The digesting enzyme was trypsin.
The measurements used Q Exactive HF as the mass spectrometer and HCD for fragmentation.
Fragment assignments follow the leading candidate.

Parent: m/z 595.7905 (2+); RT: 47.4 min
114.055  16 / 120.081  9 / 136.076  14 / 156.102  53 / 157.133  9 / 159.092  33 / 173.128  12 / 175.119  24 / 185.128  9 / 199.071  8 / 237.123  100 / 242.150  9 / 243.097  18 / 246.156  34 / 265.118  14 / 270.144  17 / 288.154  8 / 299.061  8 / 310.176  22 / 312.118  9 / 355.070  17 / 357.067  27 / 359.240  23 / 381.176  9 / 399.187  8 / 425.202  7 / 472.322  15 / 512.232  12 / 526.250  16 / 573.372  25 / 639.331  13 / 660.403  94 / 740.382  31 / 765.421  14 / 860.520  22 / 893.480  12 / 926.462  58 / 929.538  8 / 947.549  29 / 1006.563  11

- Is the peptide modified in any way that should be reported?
  Nope.

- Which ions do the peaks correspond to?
  310.18 [y2] | 425.20 [y3] | 526.25 [y4] | 639.33 [y5] | 740.38 [y6] | 926.46 [y7] | 265.12 [b2] | 237.12 [a2] | 136.08 [Imm-Y] | 159.09 [Imm-W]

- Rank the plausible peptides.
  TYWTITDYK 0.99

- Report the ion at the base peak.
  The ion a2 accounts for m/z 237.123: the first 2 residues (TY), charge 1+, minus CO.

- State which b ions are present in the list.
  b2.